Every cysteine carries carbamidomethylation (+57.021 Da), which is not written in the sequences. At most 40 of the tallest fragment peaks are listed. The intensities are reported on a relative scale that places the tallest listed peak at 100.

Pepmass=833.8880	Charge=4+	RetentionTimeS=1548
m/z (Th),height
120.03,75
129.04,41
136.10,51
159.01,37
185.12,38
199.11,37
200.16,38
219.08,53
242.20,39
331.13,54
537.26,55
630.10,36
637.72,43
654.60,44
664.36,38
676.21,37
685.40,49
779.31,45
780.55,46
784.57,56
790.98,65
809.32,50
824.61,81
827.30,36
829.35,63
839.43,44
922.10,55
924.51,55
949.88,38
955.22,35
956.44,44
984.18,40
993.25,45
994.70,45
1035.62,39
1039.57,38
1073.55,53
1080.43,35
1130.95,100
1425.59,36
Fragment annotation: 120.03: imm. F; 136.10: imm. Y; 159.01: imm. W; 537.26: b11 2+; 685.40: b20 3+; 809.32: y6; 827.30: b16 2+; 829.35: prec-H2O 4+; 922.10: y7; 993.25: y8; 1073.55: b11 or y30 3+; 1080.43: y9; 1130.95: y20 2+
Sequence: NKETGASKGEATVTYDDTNAAQSAIEWFDGR
Confidence: good
Mods: none; Chemical formula: C141H214N40O54; Theoretical neutral mass: 3331.5229 Da; Mass error: -0.0 ppm; Intensity explained: 37%; Cleavages seen: 7 of 30; Protein match: RNA-binding protein cabeza (caz, Q27294); Position in protein: 162-192; Organism: Drosophila melanogaster; Measured neutral mass: 3331.523 Da; Order taken from the database: N1-A11, T12-D16, D17-A20, A21-Q22, E26-R31

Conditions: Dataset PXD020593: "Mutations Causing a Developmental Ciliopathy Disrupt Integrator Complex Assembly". The study covers Drosophila melanogaster and Homo sapiens. The sample: strain: S2. enzyme=trypsin. The peptides were measured on Orbitrap Fusion. Fragment masses are of low resolution, good to about 0.5 m/z.